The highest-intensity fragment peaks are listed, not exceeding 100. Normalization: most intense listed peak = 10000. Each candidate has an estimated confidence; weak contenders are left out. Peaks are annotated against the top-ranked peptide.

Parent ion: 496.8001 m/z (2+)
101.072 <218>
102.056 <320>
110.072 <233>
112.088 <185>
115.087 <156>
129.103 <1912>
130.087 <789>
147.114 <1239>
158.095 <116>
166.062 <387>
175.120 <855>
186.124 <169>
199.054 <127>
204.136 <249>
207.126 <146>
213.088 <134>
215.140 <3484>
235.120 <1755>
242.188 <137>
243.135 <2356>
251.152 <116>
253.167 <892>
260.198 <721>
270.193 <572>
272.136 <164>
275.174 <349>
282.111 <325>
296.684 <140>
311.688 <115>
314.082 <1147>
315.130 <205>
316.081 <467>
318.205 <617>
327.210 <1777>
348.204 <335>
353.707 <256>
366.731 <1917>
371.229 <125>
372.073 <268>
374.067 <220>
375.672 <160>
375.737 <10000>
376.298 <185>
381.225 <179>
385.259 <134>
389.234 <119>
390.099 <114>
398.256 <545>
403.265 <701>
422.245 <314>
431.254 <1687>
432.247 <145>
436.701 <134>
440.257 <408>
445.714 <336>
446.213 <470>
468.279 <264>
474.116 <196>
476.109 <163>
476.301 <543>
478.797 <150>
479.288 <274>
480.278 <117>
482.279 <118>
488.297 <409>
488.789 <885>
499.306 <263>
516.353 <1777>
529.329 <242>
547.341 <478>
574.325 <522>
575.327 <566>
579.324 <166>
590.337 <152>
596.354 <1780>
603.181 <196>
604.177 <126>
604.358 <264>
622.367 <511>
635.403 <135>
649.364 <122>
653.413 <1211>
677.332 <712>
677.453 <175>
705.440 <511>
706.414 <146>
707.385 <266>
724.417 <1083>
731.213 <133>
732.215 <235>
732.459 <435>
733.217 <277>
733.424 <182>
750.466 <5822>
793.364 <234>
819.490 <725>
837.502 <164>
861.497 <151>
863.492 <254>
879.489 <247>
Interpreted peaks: 147.114 [y1]; 204.136 [y2]; 275.174 [y3]; 403.265 [y4]; 516.353 [y5]; 653.413 [y6]; 327.210 [y6 2+]; 750.466 [y7]; 375.737 [y7 2+]; 440.257 [y8 2+]; 243.135 [b2]; 590.337 [b5]; 129.103 [y1-H2O]; 130.087 [y1-NH3]; 186.124 [y2-H2O]; 385.259 [y4-H2O]; 861.497 [y8-H2O]; 431.254 [y8-H2O 2+]; 215.140 [a2]; 207.126 [int. PH-CO]; 235.120 [int. PH]; 242.188 [int. LK]; 251.152 [int. HL]; 348.204 [int. PHL]; 476.301 [int. PHLK]; 547.341 [int. PHLKA]; 604.358 [int. PHLKAG]; 102.056 [Imm-E]; 110.072 [Imm-H]
Top hit: IEPHLKAGK
Reliability: 99%
Runners-up: none found
Theoretical neutral mass: 991.5815 Da
Precursor mass error: +4.2 ppm
Bond coverage: 8 of 8
Protein match: Ketol-acid reductoisomerase (NADP(+)) (ilvC, A0A8S0XBV1)
Protein positions: 94-102
Taxon: Acididesulfobacillus acetoxydans
Observed mass: 991.586 Da
Order taken from the database: none

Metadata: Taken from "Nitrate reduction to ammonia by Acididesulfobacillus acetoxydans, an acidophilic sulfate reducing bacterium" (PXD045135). The sample was obtained from Acididesulfobacillus acetoxydans. Sample details: strain: DSM 29876; material: cells; medium: anoxic basal medium with glycerol and yeast extract; time: mid-exponential phase; treatment: sulfate as electron acceptor (20 mM sulfate). Enzymatic digestion was performed using trypsin. The peptide ions were fragmented by HCD; the mass spectrometer was Orbitrap Exploris 480.